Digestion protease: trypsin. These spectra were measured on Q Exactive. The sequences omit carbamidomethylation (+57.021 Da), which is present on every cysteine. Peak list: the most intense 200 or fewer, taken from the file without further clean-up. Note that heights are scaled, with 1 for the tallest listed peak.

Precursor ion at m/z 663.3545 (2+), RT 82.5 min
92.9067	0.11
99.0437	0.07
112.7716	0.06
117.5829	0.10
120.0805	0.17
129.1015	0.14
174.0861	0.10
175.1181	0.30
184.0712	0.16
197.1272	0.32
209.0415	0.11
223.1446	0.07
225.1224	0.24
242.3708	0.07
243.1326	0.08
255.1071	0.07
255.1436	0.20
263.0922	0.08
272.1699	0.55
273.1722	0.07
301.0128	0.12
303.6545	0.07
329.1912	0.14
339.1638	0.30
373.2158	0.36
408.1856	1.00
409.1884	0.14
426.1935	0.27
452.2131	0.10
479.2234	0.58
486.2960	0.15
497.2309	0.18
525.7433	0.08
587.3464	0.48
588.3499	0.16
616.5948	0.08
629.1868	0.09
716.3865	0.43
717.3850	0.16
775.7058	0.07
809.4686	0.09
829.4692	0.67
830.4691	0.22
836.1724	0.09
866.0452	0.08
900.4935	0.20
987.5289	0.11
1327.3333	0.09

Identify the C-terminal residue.
Arginine [R].

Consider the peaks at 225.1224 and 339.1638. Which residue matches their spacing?
Measured gap 114.0414 versus residue mass 114.0429: a match to asparagine (N).

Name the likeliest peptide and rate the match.
[-17.0265]-QINSALETLTPR
Estimated confidence: 99%

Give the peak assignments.
175.1181: y1 | 272.1699: y2 | 373.2158: y3 | 486.2960: y4 | 587.3464: y5 | 716.3865: y6 | 829.4692: y7 | 987.5289: y9 | 225.1224: b2 | 339.1638: b3 | 426.1935: b4 | 497.2309: b5 | 255.1436: y2-NH3 | 408.1856: b4-H2O | 479.2234: b5-H2O | 197.1272: a2 | 243.1326: internal-LE | 273.1722: y2 iso1 | 409.1884: b4-H2O iso1 | 588.3499: y5 iso1 | 717.3850: y6 iso1 | 830.4691: y7 iso1

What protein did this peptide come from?
RNA polymerase sigma factor SigA (rpoD, A0A0K2G9K6), residues 534 to 545.

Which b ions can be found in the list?
b2, b3, b4 and b5.

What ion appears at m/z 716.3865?
m/z 716.3865 is due to y6, that is, the last 6 residues (ETLTPR), charge 1+.

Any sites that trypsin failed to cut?
The peptide contains none.